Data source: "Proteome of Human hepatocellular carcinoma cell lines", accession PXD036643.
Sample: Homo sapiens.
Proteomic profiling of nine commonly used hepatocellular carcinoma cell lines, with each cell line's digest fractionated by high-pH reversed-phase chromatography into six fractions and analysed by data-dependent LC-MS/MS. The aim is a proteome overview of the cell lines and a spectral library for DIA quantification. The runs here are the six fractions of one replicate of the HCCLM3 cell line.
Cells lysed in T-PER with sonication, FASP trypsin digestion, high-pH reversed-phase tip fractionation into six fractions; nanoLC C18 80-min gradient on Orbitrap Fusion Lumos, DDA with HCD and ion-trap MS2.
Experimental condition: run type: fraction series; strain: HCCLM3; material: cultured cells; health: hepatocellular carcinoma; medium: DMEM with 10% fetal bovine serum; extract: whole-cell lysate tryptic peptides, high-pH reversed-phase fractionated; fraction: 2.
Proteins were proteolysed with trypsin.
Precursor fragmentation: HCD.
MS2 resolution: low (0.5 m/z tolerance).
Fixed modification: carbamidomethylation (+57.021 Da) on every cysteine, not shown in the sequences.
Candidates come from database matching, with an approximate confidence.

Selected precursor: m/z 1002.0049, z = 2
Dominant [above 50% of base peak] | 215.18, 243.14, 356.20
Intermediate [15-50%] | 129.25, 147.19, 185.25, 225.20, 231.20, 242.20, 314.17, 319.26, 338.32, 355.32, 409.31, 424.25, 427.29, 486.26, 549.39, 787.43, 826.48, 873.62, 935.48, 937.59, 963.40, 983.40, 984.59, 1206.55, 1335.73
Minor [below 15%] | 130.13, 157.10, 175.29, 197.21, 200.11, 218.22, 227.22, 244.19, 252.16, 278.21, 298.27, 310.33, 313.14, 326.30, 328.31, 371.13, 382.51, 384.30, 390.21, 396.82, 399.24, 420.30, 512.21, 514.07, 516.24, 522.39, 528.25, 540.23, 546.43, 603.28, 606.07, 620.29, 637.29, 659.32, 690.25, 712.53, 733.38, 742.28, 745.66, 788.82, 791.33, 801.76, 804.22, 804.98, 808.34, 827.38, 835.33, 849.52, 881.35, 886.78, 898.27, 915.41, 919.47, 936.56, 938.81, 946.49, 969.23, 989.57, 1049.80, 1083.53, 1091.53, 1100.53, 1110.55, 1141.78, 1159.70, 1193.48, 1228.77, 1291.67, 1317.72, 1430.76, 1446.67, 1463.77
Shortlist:
* ELIALQEDKHNYETTAK, probability 99%
Modifications: none
Formula: C87H139N23O31
Monoisotopic mass: 2002.0007 Da
Share of listed intensity explained: 48%
Bonds covered: 16 of 16
Protein match: Sarcolemmal membrane-associated protein (SLMAP, Q14BN4)
Observed mass: 2001.995 Da
Residues the ladder does not order: none
Marked peaks: b2 243.14; a2 215.18; b3 356.20; b4 427.29; b3-H2O 338.32; y16++ 937.59; y7 826.48; y8 963.40; y11 1335.73; b2-H2O 225.20; b4-H2O 409.31; y3 319.26; y1 147.19; y10 1206.55; y5 549.39; y2 218.22; b10-H2O 1159.70; y9++ 546.43; y4 420.30; y9 1091.53; y2-H2O 200.11; y12-NH3 1446.67; a4 399.24; a3 328.31; y8-NH3 946.49; y6 712.53; y7 M+1 827.38; b11 1291.67; y12 1463.77; y7-H2O 808.34; b5-H2O 522.39